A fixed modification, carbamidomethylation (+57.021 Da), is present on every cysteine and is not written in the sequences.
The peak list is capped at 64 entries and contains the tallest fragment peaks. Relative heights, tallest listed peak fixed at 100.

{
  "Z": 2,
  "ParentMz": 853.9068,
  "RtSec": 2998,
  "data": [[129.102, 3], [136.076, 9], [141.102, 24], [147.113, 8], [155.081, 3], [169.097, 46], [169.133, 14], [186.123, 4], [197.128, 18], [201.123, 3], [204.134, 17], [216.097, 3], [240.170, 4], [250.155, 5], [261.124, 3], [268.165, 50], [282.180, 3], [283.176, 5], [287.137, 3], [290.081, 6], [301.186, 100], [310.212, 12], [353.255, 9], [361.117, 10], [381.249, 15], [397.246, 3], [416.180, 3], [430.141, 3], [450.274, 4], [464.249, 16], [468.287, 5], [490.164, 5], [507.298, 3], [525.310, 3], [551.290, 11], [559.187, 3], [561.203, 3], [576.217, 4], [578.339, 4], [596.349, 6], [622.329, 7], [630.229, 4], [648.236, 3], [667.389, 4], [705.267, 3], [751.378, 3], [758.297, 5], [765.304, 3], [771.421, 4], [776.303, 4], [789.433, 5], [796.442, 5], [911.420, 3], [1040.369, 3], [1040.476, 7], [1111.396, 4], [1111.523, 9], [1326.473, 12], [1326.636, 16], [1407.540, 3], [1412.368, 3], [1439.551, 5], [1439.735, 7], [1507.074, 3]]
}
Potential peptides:
* APVLSQAECEASYPGK - secure, 99%
Chemical formula: C73H115N19O26S
Precursor mass error: +0.5 ppm
Intensity explained: 69%
Organism: Homo sapiens
Measured neutral mass: 1705.799 Da
Order not shown by the fragments: A1-P2, S5-S12
Ions assigned: 129.102 is y1-H2O, 136.076 is immonium Y, 141.102 is a2, 147.113 is y1, 155.081 is internal PG, 169.097 is b2, 169.133 is internal PV-CO, 186.123 is y2-H2O, 197.128 is internal PV, 201.123 is internal LS, 204.134 is y2, 216.097 is internal SQ, 240.170 is a3, 250.155 is b3-H2O, 261.124 is internal YP, 268.165 is b3, 283.176 is y3-H2O, 287.137 is internal SQA, 290.081 is internal EC, 301.186 is y3, 310.212 is internal PVL, 353.255 is a4, 361.117 is internal AEC, 381.249 is b4, 397.246 is internal PVLS, 416.180 is internal SQAE, 450.274 is b5-H2O, 464.249 is y4

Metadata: Origin (species): Homo sapiens. The sample: clinical group: histologically normal; time: adult; material: pancreas; extract: SDS-PAGE gel protein fractionation; method: gel fractionation, LTQ Orbitrap Elite; fraction: 23. The experiment used HCD for fragmentation.